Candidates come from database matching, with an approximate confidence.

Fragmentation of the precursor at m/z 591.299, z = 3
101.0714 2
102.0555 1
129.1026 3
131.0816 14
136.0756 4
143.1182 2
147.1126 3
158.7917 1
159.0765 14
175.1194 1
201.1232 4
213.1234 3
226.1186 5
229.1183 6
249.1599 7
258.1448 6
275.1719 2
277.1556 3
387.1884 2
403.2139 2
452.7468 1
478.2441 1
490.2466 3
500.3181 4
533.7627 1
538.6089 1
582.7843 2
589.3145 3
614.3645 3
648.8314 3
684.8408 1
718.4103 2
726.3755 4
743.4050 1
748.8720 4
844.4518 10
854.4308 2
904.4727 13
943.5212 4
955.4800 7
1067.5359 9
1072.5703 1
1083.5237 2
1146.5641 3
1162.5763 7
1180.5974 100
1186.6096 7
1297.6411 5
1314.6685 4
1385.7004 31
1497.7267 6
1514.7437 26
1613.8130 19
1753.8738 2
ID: SAVEAQNEVTENPKQK
Match confidence: very high
PTMs: none | Elemental formula: C73H122N22O29 | Matched intensity: 51% | Bond coverage: 13 of 15 | Protein match: Leucine-rich repeat flightless-interacting protein 1 (LRRFIP1, Q32MZ4) | Organism: Homo sapiens
Labelled peaks:
m/z 147.1126: y1
m/z 275.1719: y2
m/z 500.3181: y4
m/z 614.3645: y5
m/z 743.4050: y6
m/z 844.4518: y7
m/z 943.5212: y8
m/z 1072.5703: y9
m/z 1186.6096: y10
m/z 1314.6685: y11
m/z 1385.7004: y12
m/z 1514.7437: y13
m/z 1613.8130: y14
m/z 538.6089: y14³⁺
m/z 159.0765: b2
m/z 258.1448: b3
m/z 387.1884: b4
m/z 1497.7267: b14
m/z 129.1026: y1-H2O
m/z 726.3755: y6-NH3
m/z 1297.6411: y11-NH3
m/z 648.8314: y11-H2O²⁺
m/z 684.8408: y12-NH3²⁺
m/z 748.8720: y13-H2O²⁺
m/z 131.0816: a2
m/z 201.1232: internal-VT
m/z 229.1183: internal-VE
m/z 101.0714: imm(Q)
m/z 102.0555: imm(E)

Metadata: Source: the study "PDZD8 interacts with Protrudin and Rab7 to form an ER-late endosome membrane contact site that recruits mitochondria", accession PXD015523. The sample was prepared from Homo sapiens. Experimental condition: strain: HCT116; material: cells; treatment: DSP crosslinking; extract: immunoprecipitation, on-bead tryptic digest. Digested with trypsin. The mass spectrometer used for acquisition was Q Exactive Plus. Peaks come from MaxQuant's processed lists, in which most multiply charged fragments are given as 1+.